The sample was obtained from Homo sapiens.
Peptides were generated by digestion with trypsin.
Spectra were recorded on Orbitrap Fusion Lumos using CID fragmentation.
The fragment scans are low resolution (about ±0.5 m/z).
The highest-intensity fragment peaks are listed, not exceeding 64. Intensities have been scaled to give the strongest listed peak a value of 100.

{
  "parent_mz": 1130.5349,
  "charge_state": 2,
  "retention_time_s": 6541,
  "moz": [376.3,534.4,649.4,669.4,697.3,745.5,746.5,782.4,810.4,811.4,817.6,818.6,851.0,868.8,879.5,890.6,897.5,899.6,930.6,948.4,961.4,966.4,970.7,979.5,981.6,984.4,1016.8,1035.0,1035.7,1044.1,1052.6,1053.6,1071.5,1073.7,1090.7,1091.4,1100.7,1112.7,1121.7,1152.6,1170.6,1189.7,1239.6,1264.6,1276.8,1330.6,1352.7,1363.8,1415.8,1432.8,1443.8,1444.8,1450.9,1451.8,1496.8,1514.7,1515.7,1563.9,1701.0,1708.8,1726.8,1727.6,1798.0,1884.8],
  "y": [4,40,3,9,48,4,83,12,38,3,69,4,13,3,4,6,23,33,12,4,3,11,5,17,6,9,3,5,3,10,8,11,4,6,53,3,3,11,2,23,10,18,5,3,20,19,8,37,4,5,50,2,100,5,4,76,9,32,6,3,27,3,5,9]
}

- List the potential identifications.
    [Acetyl]-MEC[Carbamidomethyl]PHLSSSVC[Carbamidomethyl]IAPDSAK[TMT6plex], 0.99

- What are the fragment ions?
  376.3 (y1); 534.4 (y3); 649.4 (y4); 746.5 (y5); 817.6 (y6); 930.6 (y7); 1090.7 (y8); 1189.7 (y9); 1276.8 (y10); 1363.8 (y11); 1450.9 (y12); 1563.9 (y13); 1701.0 (y14); 851.0 (y14++); 1798.0 (y15); 899.6 (y15++); 979.5 (y16++); 1044.1 (y17++); 697.3 (b5); 810.4 (b6); 897.5 (b7); 984.4 (b8); 1071.5 (b9); 1170.6 (b10); 1330.6 (b11); 1443.8 (b12); 1514.7 (b13); 1726.8 (b15); 1884.8 (b17); 1073.7 (y8-NH3); 1432.8 (y12-H2O); 890.6 (y15-H2O++); 970.7 (y16-H2O++); 879.5 (b7-H2O); 966.4 (b8-H2O); 1053.6 (b9-H2O); 1152.6 (b10-H2O); 1496.8 (b13-H2O); 1708.8 (b15-H2O); 669.4 (a5); 782.4 (a6); 1121.7 (p-H2O++); 811.4 (b6 iso1); 818.6 (y6 iso1); 1444.8 (b12 iso1); 1451.8 (y12 iso1); 1515.7 (b13 iso1)

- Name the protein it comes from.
  Ubiquitin carboxyl-terminal hydrolase 3 (USP3, Q9Y6I4), residues 1 to 18.

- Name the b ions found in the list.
  b5, b6, b7, b8, b9, b10, b11, b12, b13, b15 and b17.